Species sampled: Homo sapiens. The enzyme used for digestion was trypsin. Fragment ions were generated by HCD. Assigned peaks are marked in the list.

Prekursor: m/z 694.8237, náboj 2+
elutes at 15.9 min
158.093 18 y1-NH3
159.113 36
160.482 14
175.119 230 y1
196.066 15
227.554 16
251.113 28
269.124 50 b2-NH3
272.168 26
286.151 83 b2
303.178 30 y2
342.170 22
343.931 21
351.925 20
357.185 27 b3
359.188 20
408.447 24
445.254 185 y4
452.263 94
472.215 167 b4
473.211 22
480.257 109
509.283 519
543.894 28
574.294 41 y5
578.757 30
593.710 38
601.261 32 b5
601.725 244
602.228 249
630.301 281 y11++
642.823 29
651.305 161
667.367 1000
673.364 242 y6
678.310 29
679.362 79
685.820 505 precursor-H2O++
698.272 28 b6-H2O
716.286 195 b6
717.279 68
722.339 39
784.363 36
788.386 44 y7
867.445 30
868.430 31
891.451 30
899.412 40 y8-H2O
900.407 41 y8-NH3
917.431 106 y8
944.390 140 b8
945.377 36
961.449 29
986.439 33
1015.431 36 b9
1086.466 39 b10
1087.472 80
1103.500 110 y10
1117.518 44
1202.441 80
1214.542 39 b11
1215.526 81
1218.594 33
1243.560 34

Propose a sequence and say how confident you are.
Q(+0.98)RADEDVEAAQR
How sure: high, 99%
Lower-ranked matches: n/a

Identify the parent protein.
Differentially expressed in FDCP 6 homolog (DEF6, Q9H4E7), residues 520 to 531.

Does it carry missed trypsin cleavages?
1 skipped, after R2.

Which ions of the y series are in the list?
y1, y2, y4, y5, y6, y7, y8, y10 and y11.

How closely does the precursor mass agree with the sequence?
The deviation from the calculated m/z of 694.8237 is 0.0 ppm.